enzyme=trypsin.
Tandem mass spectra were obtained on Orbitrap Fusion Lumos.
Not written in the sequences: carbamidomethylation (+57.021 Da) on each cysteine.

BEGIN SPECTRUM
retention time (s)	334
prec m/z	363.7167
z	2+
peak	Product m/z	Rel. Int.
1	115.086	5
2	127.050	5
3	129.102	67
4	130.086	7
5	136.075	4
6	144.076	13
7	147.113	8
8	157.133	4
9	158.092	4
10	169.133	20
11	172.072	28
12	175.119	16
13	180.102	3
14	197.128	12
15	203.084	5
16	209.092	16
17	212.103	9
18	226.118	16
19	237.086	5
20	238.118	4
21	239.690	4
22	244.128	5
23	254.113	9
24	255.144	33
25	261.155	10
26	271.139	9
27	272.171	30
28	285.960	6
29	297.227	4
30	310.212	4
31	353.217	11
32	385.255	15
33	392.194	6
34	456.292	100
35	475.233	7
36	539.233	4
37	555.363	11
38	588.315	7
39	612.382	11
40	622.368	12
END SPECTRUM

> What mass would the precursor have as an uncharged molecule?
Using (m/z − 1.00728) × 2, the mass is 725.419 Da.

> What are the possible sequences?
NGVALPR - secure, 99%

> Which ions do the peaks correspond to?
144.076: a2, 158.092: y1-NH3, 172.072: b2, 175.119: y1, 254.113: b3-NH3, 255.144: y2-NH3, 271.139: b3, 272.171: y2, 385.255: y3, 456.292: y4, 555.363: y5, 612.382: y6

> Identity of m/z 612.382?
m/z 612.382 corresponds to y6, i.e. the last 6 residues (GVALPR), charge 1+.

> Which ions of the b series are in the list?
b2 and b3.

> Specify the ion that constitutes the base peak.
mz=456.292; ion=y4; description=the last 4 residues (ALPR), charge 1+